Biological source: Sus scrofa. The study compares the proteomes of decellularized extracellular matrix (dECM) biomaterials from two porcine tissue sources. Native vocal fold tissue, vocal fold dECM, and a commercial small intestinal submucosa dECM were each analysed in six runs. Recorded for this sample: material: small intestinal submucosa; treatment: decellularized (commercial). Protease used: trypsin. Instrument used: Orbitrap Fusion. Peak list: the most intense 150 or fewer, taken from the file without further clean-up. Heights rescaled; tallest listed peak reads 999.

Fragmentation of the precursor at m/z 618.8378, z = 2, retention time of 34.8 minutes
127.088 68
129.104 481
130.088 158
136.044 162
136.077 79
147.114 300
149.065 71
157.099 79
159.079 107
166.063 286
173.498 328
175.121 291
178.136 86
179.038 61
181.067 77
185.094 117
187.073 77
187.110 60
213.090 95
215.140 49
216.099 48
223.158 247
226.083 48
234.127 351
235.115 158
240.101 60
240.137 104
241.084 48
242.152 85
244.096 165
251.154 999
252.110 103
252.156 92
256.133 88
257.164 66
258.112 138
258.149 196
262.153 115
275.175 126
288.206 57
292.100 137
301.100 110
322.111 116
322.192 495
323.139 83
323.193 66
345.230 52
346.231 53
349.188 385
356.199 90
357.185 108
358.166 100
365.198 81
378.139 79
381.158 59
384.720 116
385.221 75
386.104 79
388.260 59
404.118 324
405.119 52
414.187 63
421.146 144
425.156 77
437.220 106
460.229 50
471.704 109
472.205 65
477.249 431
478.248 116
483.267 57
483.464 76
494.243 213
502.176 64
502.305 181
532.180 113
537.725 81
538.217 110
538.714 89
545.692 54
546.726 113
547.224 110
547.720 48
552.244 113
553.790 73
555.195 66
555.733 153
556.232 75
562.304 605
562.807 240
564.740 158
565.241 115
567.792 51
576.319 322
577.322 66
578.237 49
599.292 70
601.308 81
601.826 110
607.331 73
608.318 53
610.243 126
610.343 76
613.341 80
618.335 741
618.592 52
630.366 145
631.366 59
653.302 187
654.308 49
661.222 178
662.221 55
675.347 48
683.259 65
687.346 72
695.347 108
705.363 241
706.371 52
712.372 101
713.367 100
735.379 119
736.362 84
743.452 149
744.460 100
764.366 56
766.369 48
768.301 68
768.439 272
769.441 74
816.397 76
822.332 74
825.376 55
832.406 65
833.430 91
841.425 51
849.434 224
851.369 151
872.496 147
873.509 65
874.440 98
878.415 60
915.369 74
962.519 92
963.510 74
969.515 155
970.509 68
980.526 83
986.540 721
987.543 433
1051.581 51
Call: LHNEIQNLQK (confidence 0.99)
Formula: C53H89N17O17 | Precursor mass error: -1.0 ppm | Share of listed intensity explained: 33% | Bonds covered: 9 of 9 | Neutral mass: 1235.661 Da
Assignments: 147.114 is y1, 275.175 is y2, 388.260 is y3, 502.305 is y4, 630.366 is y5, 743.452 is y6, 872.496 is y7, 986.540 is y8, 562.304 is y9^2, 251.154 is b2, 365.198 is b3, 494.243 is b4, 607.331 is b5, 849.434 is b7, 962.519 is b8, 129.104 is y1-H2O, 130.088 is y1-NH3, 257.164 is y2-H2O, 258.149 is y2-NH3, 613.341 is y5-NH3, 969.515 is y8-NH3, 553.790 is y9-NH3^2, 832.406 is b7-NH3, 223.158 is a2, 356.199 is internal IQN, 357.185 is internal NEI, 381.158 is internal HNE, 252.156 is b2+i, 562.807 is y9^2+i, 631.366 is y5+i, 744.460 is y6+i, 987.543 is y8+i